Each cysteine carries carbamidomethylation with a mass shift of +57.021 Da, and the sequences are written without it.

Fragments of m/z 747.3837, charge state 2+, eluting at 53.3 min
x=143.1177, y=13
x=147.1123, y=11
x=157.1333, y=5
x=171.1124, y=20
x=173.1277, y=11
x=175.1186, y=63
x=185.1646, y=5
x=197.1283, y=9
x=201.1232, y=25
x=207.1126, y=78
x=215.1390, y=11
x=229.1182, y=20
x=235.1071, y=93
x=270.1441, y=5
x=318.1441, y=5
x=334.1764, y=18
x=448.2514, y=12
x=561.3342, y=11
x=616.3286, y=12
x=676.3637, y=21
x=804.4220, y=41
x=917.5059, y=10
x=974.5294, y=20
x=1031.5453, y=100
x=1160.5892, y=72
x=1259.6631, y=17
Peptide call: SFVEGGLQDLSVSR
Probability: 99%
Mods: none; Calculated monoisotopic mass: 1492.7522 Da; Share of listed intensity explained: 91%; Observed mass: 1492.753 Da
Peak annotations: {"1031.55": "y(10)", "235.11": "b(2)", "207.11": "a(2)", "1160.59": "y(11)", "175.12": "y(1)", "804.42": "y(7)", "201.12": "internal LS", "676.36": "y(6)", "229.12": "internal VE", "171.11": "internal GL", "974.53": "y(9)", "334.18": "b(3)", "1259.66": "y(12)", "143.12": "internal GL-28", "448.25": "y(4)", "561.33": "y(5)", "173.13": "internal LS-28", "917.51": "y(8)"}

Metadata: The peptides result from digestion with trypsin. MS used: Q Exactive HF.